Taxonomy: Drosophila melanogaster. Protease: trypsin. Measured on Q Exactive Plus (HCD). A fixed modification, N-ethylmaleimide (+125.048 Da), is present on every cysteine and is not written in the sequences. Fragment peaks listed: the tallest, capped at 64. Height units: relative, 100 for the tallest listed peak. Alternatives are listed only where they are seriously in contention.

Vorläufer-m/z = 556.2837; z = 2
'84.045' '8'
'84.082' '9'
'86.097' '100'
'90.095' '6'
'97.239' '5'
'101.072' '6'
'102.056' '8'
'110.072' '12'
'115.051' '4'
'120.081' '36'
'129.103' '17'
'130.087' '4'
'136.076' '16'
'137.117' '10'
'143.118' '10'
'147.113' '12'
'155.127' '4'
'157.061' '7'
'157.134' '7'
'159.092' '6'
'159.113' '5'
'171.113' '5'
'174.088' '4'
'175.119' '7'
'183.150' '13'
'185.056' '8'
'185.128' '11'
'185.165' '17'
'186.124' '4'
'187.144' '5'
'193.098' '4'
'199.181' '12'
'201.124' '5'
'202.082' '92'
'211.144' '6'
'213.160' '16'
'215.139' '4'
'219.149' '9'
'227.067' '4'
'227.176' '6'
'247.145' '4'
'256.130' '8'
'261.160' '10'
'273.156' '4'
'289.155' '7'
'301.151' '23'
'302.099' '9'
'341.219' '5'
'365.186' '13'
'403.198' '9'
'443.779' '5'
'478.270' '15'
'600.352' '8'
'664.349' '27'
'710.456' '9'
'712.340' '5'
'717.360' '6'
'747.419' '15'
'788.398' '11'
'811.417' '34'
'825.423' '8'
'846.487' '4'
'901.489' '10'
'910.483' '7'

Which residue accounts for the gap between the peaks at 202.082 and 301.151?
The residue matching the gap of 99.069 is valine (V), residue mass 99.068.

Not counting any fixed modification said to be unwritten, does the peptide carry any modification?
Yes, it has oxidation on M7.

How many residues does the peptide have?
9 residues long.

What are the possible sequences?
SNVFWIM(+15.99)AK (0.99)

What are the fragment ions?
ion	m/z
imm L/I	86.097
b2	202.082
imm F	120.081
y6	811.417
y5	664.349
b3	301.151
y1-18	129.103
y6-64	747.419
y4	478.270
y3	365.186
y1	147.113
int(VF-28)	219.149
imm K-17	84.082
b2-17	185.056
y5-64	600.352
y7	910.483
imm W	159.092
y2-17	201.124
a3	273.156
y7-64	846.487
y1-17	130.087
int(VF)	247.145
a2	174.088

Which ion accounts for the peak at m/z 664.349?
The peak at m/z 664.349 is the ion y5, which here means the last 5 residues (WIMAK), charge 1+.

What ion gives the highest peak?
The ion at m/z 86.097 is imm L/I, corresponding to the immonium ion of leucine or isoleucine.